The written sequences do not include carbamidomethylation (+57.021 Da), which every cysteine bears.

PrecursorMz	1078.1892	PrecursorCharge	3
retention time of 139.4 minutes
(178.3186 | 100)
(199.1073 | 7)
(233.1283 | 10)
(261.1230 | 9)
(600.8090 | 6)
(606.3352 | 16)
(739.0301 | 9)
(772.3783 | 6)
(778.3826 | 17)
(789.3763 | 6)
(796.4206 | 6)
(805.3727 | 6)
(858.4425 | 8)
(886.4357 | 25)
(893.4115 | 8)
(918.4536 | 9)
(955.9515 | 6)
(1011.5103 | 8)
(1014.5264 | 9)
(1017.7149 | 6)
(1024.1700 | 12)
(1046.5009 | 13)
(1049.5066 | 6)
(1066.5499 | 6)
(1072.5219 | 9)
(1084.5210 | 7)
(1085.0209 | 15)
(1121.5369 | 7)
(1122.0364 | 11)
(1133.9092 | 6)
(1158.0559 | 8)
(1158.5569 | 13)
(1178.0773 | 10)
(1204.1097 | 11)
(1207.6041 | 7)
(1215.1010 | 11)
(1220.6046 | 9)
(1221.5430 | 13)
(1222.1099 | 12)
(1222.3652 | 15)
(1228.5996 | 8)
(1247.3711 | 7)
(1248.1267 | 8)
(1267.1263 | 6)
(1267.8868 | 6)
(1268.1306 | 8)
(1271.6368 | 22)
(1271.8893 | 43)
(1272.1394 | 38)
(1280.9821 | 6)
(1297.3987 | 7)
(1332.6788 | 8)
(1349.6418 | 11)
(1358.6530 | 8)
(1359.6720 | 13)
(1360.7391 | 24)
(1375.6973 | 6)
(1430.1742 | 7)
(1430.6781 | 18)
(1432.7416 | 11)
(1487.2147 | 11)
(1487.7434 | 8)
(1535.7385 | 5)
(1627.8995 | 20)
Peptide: YPLGSSAELFGSLGNYNLKDNVDGDGVQFR [likely, 65%]; YPLGSSAELFGSIGNYNLKDNVDGDGVQFR [long shot, 20%]
The I/L forms fit the peaks equally well.
Peak annotations for the first candidate:
(178.3186 | 100) "n/a"
(199.1073 | 7) "n/a"
(233.1283 | 10) "a2"
(261.1230 | 9) "b2"
(600.8090 | 6) "n/a"
(606.3352 | 16) "y5"
(739.0301 | 9) "n/a"
(772.3783 | 6) "n/a"
(778.3826 | 17) "y7"
(789.3763 | 6) "n/a"
(796.4206 | 6) "n/a"
(805.3727 | 6) "b8"
(858.4425 | 8) "n/a"
(886.4357 | 25) "n/a"
(893.4115 | 8) "y8"
(918.4536 | 9) "b9"
(955.9515 | 6) "y17 2+"
(1011.5103 | 8) "n/a"
(1014.5264 | 9) "n/a"
(1017.7149 | 6) "n/a"
(1024.1700 | 12) "n/a"
(1046.5009 | 13) "n/a"
(1049.5066 | 6) "n/a"
(1066.5499 | 6) "n/a"
(1072.5219 | 9) "precursor-NH3 3+"
(1084.5210 | 7) "y20 2+"
(1085.0209 | 15) "y20 2+ M+1"
(1121.5369 | 7) "n/a"
(1122.0364 | 11) "n/a"
(1133.9092 | 6) "n/a"
(1158.0559 | 8) "y21 2+"
(1158.5569 | 13) "y21 2+ M+1"
(1178.0773 | 10) "n/a"
(1204.1097 | 11) "n/a"
(1207.6041 | 7) "n/a"
(1215.1010 | 11) "n/a"
(1220.6046 | 9) "n/a"
(1221.5430 | 13) "y11"
(1222.1099 | 12) "n/a"
(1222.3652 | 15) "n/a"
(1228.5996 | 8) "n/a"
(1247.3711 | 7) "n/a"
(1248.1267 | 8) "n/a"
(1267.1263 | 6) "n/a"
(1267.8868 | 6) "n/a"
(1268.1306 | 8) "n/a"
(1271.6368 | 22) "n/a"
(1271.8893 | 43) "n/a"
(1272.1394 | 38) "n/a"
(1280.9821 | 6) "n/a"
(1297.3987 | 7) "n/a"
(1332.6788 | 8) "n/a"
(1349.6418 | 11) "y12"
(1358.6530 | 8) "n/a"
(1359.6720 | 13) "n/a"
(1360.7391 | 24) "n/a"
(1375.6973 | 6) "n/a"
(1430.1742 | 7) "y27 2+"
(1430.6781 | 18) "y27 2+ M+1"
(1432.7416 | 11) "n/a"
(1487.2147 | 11) "n/a"
(1487.7434 | 8) "n/a"
(1535.7385 | 5) "n/a"
(1627.8995 | 20) "n/a"

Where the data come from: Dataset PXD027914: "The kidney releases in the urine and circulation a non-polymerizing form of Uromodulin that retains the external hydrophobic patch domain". Sample details: organism: Homo sapiens; method: Orbitrap Fusion Lumos, trypsin digest, EThcD. Protein cleavage by trypsin. Method used for fragmentation: HCD.